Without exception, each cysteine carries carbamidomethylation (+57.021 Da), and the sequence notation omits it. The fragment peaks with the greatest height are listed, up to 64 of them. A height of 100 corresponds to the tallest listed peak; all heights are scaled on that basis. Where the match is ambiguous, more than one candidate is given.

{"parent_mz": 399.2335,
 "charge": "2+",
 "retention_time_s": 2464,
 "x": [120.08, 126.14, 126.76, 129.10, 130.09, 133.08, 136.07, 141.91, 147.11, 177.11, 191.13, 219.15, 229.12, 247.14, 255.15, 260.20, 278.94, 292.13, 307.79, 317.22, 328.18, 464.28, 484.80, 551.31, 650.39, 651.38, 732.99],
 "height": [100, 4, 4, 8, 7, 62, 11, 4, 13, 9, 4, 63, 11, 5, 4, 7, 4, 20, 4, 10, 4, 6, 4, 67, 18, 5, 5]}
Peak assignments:
147.11	y1 +K
260.20	y2 +L
317.22	y3 +G
464.28	y4 +F
551.31	y5 +S
650.39	y6 +V
247.14	b2 +FV
129.10	y1-18
130.09	y1-17
219.15	a2
292.13	int(SFG)
120.08	immonium F
First choice: FVSFGLK
Conf.: 90%
Mods: none
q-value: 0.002
Precursor neutral mass: 796.452 Da
Stretches of unproven order: none

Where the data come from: The biological source of the sample is Caenorhabditis elegans. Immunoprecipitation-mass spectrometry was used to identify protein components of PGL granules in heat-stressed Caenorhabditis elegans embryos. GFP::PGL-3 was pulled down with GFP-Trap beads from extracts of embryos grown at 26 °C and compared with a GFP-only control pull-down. Protease: trypsin. Instrument: Orbitrap Exploris 480; fragmentation: HCD.